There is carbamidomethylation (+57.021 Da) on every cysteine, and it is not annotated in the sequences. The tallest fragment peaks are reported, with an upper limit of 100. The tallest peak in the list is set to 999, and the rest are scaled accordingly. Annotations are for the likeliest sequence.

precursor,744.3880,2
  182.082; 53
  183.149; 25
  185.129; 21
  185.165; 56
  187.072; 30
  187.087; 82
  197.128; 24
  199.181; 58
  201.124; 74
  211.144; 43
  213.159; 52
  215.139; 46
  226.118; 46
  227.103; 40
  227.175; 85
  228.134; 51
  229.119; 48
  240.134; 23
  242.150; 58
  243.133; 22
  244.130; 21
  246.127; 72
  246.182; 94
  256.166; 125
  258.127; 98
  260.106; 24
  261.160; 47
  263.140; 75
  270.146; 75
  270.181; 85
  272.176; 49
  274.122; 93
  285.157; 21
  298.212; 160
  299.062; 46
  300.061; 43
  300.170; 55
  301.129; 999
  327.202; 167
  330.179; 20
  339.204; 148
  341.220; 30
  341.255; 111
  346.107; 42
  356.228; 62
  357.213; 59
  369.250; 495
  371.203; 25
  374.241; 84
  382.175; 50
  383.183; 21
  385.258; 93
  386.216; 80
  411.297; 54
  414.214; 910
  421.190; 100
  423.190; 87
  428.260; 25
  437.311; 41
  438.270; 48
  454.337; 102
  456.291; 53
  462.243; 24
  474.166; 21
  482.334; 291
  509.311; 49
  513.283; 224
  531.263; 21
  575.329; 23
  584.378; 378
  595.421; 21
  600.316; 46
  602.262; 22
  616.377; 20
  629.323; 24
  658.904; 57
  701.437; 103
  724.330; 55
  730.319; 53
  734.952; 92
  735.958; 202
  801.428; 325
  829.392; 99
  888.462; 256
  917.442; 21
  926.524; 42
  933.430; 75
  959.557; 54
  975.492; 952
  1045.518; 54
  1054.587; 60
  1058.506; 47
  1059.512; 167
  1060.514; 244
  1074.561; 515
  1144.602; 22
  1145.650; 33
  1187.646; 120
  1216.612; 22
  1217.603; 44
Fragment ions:
| m/z | ion |
|---|---|
| 246.182 | y2+ |
| 374.241 | y3+ |
| 584.378 | y5+ |
| 801.428 | y7+ |
| 888.462 | y8+ |
| 975.492 | y9+ |
| 1074.561 | y10+ |
| 1187.646 | y11+ |
| 301.129 | b2+ |
| 414.214 | b3+ |
| 513.283 | b4+ |
| 600.316 | b5+ |
| 356.228 | y3-H2O+ |
| 357.213 | y3-NH3+ |
| 386.216 | a3+ |
| 183.149 | internal-PL-CO |
| 185.165 | internal-LV-CO |
| 211.144 | internal-PL |
| 213.159 | internal-LV |
| 228.134 | internal-QV |
| 242.150 | internal-LQ |
| 272.176 | internal-WL-CO |
| 300.170 | internal-WL |
| 339.204 | internal-PLQ |
| 341.220 | internal-LQV |
| 438.270 | internal-PLQV |
Top hit: (+43.01)-AWLVSSGCPLQVK
Confidence in the match: 99%
Chemical formula: C66H106N18O19S; Calculated monoisotopic mass: 1486.7602 Da; Precursor error: +0.8 ppm; Cleavages seen: 8 of 12; From protein: SURP and G-patch domain-containing protein 2 (SUGP2, Q8IX01); Taxon: Homo sapiens

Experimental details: Taxon: Homo sapiens. Protein cleavage by trypsin. Ions fragmented via HCD.